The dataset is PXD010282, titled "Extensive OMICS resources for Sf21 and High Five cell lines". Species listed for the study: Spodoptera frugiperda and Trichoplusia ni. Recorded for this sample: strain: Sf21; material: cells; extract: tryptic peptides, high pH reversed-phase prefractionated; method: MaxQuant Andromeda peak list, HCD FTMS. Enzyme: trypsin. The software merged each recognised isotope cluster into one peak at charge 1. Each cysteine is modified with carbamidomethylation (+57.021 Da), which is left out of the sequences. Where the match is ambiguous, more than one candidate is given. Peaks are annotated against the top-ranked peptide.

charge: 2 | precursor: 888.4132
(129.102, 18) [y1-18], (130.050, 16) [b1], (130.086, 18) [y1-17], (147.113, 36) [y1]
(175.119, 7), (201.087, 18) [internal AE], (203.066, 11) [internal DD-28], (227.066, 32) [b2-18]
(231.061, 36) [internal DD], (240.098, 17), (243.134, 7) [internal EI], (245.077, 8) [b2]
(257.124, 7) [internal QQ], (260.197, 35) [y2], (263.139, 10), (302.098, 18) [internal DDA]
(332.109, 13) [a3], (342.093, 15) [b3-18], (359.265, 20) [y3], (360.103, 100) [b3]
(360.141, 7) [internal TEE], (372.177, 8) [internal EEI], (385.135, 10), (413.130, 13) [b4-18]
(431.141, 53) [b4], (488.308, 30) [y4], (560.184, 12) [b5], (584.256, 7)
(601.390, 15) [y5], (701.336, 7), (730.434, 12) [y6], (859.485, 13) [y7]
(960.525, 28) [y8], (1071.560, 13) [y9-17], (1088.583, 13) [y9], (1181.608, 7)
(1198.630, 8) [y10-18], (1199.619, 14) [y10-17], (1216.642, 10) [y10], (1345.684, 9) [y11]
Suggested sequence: [Acetyl]-SDDAEQQTEEIEVLK
Certainty: confident, 99%
Competing matches: none close
Modified residues: acetylation on the N-terminus
Monoisotopic mass: 1774.8109 Da
Precursor error: +0.6 ppm
Matched intensity: 91%
Backbone bonds with an ion: 14 of 14
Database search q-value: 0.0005
Protein: RWD domain-containing protein 4 (LOC118267143, A0A2H1VUK2)
Position in protein: 2-16
Organism: Spodoptera frugiperda
Measured neutral mass: 1774.812 Da
Order taken from the database: none